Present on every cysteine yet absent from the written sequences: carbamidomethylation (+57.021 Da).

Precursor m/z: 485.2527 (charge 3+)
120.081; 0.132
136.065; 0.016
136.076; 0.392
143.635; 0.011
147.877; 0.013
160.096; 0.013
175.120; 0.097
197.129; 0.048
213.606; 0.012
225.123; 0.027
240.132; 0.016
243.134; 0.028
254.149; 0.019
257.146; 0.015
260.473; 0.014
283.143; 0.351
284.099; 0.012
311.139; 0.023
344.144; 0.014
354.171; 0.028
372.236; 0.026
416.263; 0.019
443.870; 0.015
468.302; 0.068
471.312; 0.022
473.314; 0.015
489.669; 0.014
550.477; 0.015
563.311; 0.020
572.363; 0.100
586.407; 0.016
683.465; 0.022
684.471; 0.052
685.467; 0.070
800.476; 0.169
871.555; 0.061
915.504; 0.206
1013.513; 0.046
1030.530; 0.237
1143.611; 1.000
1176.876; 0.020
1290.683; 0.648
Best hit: YFLDDLDRLGAR
Estimated confidence: 99%
Modifications: none; Calculated mass: 1452.7361 Da; Precursor mass error: +0.1 ppm; Intensity explained: 83%; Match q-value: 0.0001; Neutral mass: 1452.736 Da
Assigned peaks: y10+ 1143.611, y11+ 1290.683, imm. Y 136.076, a2+ 283.143, y9+ 1030.530, y8+ 915.504, y7+ 800.476, imm. F 120.081, y5+ 572.363, y1+ 175.120, y9-NH3+ 1013.513, b2+ 311.139, y10-H2O++ 563.311, y4+ 416.263, internal LDD 344.144

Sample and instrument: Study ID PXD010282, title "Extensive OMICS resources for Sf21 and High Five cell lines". Species in the dataset: Spodoptera frugiperda and Trichoplusia ni. Cleaved with trypsin. Multiply charged fragments may be listed at their singly charged m/z, since the data were charge-deconvoluted.